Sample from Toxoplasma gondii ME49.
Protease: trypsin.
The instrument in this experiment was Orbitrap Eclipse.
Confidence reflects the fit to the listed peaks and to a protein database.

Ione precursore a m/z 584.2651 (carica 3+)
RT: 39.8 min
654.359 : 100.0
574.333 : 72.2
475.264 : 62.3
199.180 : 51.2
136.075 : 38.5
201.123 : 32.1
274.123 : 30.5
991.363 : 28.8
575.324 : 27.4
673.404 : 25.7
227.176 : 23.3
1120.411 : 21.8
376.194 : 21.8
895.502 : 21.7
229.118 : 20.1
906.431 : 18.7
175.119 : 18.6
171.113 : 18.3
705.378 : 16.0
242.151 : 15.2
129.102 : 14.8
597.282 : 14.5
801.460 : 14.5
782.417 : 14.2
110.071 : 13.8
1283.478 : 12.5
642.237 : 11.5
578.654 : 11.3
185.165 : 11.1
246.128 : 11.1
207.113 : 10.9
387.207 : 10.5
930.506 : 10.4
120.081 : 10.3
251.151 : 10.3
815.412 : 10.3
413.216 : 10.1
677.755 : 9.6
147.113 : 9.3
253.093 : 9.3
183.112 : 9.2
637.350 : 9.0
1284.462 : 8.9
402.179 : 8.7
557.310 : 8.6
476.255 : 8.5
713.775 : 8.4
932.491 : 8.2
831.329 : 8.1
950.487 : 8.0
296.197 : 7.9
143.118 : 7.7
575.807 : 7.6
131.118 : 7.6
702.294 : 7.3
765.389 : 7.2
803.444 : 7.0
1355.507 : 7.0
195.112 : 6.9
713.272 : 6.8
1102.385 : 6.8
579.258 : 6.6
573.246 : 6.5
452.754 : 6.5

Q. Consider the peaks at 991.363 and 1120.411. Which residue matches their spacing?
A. The gap equals 129.048 and corresponds to glutamate (E), which has a residue mass of 129.043.

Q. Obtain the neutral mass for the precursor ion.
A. That works out to 1749.773 Da: (m/z − 1.00728) × 3.

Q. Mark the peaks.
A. y1 +K 147.11, y3 +HE 413.22, y3++ 207.11, y4 +C(+57.02) 573.25, y5 +E 702.29, y6 +E 831.33, y7 +C(+57.02) 991.36, y8 +E 1120.41, y9 +Y 1283.48, y9++ 642.24, y10++ +A 677.76, y11++ +A 713.27, b2 +LL 227.18, y1-H2O 129.10, y8-H2O 1102.39, a2 199.18, internal-VAA 242.15, imm. H 110.07, imm. Y 136.08, y11++ isotope 713.78

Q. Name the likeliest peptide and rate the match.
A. LLVAAYEC(+57.02)EEC(+57.02)HEK
Match probability: 99%
Another precursor seems to contribute: EVLHDKVEQVVVSNR, charge 3, m/z 584.32; its peaks: y1 175.12, b2 229.12, y3 376.19, y4 475.26, y5 574.33, y6 673.40, y7 801.46, y8 930.51